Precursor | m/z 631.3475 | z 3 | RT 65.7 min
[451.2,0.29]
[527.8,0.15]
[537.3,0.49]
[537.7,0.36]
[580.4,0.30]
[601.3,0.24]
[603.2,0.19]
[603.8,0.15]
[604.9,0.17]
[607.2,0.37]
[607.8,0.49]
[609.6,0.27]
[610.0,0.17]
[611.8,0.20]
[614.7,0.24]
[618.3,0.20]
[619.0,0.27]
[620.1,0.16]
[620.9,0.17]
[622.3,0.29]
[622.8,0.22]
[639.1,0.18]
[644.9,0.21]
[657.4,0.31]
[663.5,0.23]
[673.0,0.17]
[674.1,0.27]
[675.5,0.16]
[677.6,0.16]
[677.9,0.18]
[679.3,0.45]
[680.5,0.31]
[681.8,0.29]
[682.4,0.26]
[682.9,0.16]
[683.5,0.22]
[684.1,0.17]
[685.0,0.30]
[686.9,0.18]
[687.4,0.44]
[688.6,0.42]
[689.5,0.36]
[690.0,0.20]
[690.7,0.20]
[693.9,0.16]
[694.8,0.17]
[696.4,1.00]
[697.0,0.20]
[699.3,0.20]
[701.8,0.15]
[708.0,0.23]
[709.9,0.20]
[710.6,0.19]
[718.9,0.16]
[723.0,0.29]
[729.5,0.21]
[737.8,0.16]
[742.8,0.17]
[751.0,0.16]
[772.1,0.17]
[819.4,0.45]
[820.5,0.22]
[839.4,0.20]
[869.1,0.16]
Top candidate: [TMTpro]-WQSIPHC[Carbamidomethyl]VEK[TMTpro] 95%
Chemical formula: C73[13C]14H136N18[15N]4O22S; Explained intensity: 18%; Cleavages seen: 5 of 9; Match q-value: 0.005; Protein match: Complement factor H (CFH, H9H3P6); Residues: 858-867; Organism: Macaca mulatta; Order taken from the database: W1-I4, P5-H6
Assigned peaks: 451.2 y1, 580.4 y2, 679.3 y3, 839.4 y4, 537.3 y6^2+, 819.4 b4, 607.8 b7^2+, 820.5 b4 isotope

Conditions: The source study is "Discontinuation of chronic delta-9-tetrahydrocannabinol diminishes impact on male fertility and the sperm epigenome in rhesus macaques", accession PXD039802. Origin (species): Macaca mulatta. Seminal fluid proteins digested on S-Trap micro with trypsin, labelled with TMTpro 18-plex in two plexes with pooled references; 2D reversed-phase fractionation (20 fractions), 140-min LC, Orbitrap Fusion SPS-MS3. Conditions of this sample: run type: fraction series; material: seminal fluid; mixed conditions: pre-THC, moderate THC, heavy THC and post-discontinuation samples plus pooled reference. The protease used was trypsin. The data come from Orbitrap Fusion. Fragment tolerance: 0.5 m/z.